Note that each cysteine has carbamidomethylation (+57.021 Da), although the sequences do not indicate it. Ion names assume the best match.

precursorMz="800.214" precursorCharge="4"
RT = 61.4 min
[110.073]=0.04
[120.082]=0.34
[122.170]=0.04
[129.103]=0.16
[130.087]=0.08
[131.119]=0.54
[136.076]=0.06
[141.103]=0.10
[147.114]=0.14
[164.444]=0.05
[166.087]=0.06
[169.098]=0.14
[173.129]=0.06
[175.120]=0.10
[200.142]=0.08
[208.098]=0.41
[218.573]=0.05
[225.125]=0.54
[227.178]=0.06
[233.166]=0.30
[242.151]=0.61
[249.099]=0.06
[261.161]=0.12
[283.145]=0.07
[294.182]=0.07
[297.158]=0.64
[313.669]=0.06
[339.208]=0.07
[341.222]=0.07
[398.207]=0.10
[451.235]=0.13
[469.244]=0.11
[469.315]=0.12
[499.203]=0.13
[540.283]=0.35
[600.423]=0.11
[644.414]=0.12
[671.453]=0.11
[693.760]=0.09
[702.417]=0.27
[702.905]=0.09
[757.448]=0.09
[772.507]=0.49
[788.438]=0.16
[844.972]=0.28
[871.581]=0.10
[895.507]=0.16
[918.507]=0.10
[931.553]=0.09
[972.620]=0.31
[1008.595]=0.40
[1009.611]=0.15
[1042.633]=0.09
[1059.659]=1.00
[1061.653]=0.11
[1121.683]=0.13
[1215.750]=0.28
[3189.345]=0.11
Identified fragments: y1+ at 147.114, y5+ at 600.423, y6+ at 671.453, y7+ at 772.507, y8+ at 871.581, y9+ at 972.620, y10+ at 1059.659, y12+ at 1215.750, y14++ at 702.417, y16++ at 788.438, y17++ at 844.972, y18++ at 918.507, b2+ at 242.151, b3+ at 339.208, y1-H2O+ at 129.103, y1-NH3+ at 130.087, y10-NH3+ at 1042.633, b2-NH3+ at 225.125, int. PA-CO at 141.103, int. PA at 169.098, int. AK at 200.142, int. LI at 227.178, int. IF-CO at 233.166, int. IF at 261.161, int. QPA at 297.158, int. NLI at 341.222, int. PAQT at 398.207, int. PAQTA at 469.244, int. KNLI at 469.315, int. PAQTAA at 540.283, imm(F) at 120.082
Top candidate: LQPAQTAAKNLIIFLGDGMGVSTVTAARILK
Estimated probability: 90%
Modifications: none
Elemental formula: C143H245N39O41S

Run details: Taxon: Homo sapiens. Peptides were produced with trypsin as the protease. Ions fragmented via HCD.